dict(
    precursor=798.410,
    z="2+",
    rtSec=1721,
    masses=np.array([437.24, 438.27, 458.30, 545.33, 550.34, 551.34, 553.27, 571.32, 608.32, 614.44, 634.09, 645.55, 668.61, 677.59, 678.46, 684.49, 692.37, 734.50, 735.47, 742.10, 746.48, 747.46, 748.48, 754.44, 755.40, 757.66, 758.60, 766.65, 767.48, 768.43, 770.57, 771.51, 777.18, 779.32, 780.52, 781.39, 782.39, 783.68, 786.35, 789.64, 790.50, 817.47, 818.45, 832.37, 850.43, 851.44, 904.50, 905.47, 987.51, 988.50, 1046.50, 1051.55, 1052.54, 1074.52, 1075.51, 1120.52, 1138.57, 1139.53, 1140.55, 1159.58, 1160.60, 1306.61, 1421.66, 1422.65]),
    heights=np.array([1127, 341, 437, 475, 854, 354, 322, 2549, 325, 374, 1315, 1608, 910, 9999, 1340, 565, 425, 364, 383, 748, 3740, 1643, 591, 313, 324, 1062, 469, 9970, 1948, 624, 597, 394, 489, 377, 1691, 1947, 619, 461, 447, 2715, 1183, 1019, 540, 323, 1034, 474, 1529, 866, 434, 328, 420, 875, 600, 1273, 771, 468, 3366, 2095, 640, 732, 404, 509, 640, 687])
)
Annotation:
- y12++, 677.59
- y6, 746.48
- y10, 1138.57
- precursor-H2O++, 789.64
- y10 M+1, 1139.53
- y6 M+1, 747.46
- y8, 904.50
- y11++, 634.09
- y3, 437.24
- b8, 850.43
- y7, 817.47
- y9, 1051.55
- y8 M+1, 905.47
- y4, 550.34
- b11, 1159.58
- b13 M+1, 1422.65
- b13, 1421.66
- y9 M+1, 1052.54
- y7 M+1, 818.45
- b12, 1306.61
- b5, 545.33
- b8 M+1, 851.44
- y10-H2O, 1120.52
- b4, 458.30
- b6, 692.37
- b10, 1046.50
- b11 M+1, 1160.60
- b7, 779.32
- y4 M+1, 551.34
- y3 M+1, 438.27
- b8-H2O, 832.37
Best candidate: IESKSM(ox)SAPVIFDR (confidence 0.99)
Mods: oxidation on M6
Chemical formula: C69H114N18O23S
Theoretical neutral mass: 1594.8025 Da
Bond coverage: 11 of 13
Precursor neutral mass: 1594.805 Da

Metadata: Recorded for this sample: run type: standard; material: synthetic tryptic peptide pool. The instrument in this experiment was Orbitrap Fusion ETD; ions were fragmented by CID. Low-resolution MS/MS; allow 0.5 m/z on fragment masses. The peptides are synthetic standards.